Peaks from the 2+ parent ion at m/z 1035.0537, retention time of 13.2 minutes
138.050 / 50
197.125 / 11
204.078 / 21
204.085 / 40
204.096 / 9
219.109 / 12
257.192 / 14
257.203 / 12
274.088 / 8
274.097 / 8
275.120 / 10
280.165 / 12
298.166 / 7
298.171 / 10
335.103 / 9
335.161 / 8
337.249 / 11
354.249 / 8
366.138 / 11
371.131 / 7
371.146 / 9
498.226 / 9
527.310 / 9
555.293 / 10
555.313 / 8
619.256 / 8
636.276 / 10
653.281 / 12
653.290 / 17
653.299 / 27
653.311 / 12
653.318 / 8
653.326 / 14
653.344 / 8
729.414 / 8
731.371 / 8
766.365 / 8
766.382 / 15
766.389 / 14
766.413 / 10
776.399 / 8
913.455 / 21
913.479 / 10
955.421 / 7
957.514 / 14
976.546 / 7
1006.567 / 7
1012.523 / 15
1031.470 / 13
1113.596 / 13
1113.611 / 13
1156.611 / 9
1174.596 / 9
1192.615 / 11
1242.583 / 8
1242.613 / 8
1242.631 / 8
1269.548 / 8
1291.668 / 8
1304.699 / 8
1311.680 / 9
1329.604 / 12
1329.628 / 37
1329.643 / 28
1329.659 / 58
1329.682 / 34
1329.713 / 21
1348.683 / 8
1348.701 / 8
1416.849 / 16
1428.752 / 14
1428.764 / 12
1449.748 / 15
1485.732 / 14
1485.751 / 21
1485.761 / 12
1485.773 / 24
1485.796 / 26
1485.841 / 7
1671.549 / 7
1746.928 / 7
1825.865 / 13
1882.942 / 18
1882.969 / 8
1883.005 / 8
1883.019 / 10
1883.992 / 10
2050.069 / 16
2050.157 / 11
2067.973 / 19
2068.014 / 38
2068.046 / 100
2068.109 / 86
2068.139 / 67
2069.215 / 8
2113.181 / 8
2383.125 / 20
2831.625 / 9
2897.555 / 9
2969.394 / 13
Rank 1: GKPVTTGVSETVFLPREDH (confidence 0.90)
PTMs: none
Chemical formula: C91H145N25O30
Theoretical neutral mass: 2068.0589 Da
Precursor mass error: +16.4 ppm
Cleavages seen: 10 of 18
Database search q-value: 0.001
From protein: HLA class II histocompatibility antigen, DR alpha chain (HLA-DRA, P01903)
Protein positions: 150-168
Species: Homo sapiens
Labelled peaks:
ion	m/z
y_5-17	636.276
y_5	653.299
y_6	766.382
y_7	913.455
b_18^2	957.514
y_8	1012.523
y_9	1113.596
b_12	1156.611
y_10	1242.613
y_11	1329.643
y_13	1485.732
y_17	1883.992

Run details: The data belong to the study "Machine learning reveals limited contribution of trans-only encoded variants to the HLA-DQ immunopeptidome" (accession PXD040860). Sample: Homo sapiens. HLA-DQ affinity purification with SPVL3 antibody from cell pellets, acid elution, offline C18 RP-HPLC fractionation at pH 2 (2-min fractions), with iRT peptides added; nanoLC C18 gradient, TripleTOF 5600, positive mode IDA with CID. The sample: run type: fraction series; strain: IHW09060; material: HLA-homozygous B lymphoblastoid cells; medium: RPMI with 15% fetal bovine serum and sodium pyruvate; extract: HLA-DQ-bound peptides (SPVL3 antibody affinity eluate); fraction: RP-HPLC fraction 20. The experiment did not involve protease digestion of the sample. Recorded on TripleTOF 5600.